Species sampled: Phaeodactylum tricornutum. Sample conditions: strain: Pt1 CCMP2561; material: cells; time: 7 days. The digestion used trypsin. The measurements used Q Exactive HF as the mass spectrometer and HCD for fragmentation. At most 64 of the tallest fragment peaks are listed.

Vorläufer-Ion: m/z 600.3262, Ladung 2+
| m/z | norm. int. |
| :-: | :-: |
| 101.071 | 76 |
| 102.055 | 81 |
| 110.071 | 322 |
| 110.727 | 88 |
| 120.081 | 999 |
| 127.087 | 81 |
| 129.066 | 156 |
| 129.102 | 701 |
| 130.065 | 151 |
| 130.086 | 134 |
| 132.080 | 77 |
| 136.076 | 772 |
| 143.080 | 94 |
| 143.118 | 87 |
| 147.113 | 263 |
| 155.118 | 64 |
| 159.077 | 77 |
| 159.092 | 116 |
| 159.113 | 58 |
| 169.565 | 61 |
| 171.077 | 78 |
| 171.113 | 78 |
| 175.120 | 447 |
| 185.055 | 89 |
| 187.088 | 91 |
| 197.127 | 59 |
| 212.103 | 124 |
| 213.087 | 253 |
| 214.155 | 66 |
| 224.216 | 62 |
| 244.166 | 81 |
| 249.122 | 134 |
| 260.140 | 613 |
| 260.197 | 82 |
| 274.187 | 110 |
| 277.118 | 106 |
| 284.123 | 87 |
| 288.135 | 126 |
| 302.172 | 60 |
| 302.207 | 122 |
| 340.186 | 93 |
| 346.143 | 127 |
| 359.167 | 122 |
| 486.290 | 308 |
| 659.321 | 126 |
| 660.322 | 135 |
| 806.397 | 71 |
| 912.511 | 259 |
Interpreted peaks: 147.113: y1 +K, 260.197: y2 +L, 486.290: y4 +PE, 912.511: y9, 288.135: b2 +TW, 359.167: b3 +A, 129.102: y1-H2O, 130.086: y1-NH3, 260.140: a2, 340.186: int PEL, 102.055: imm E, 159.092: imm W
Peptide call: TWAAVNAPELK (0.99)
Elemental formula: C55H86N14O16; Monoisotopic mass: 1198.6346 Da; Precursor mass error: +2.7 ppm; Bond coverage: 5 of 10; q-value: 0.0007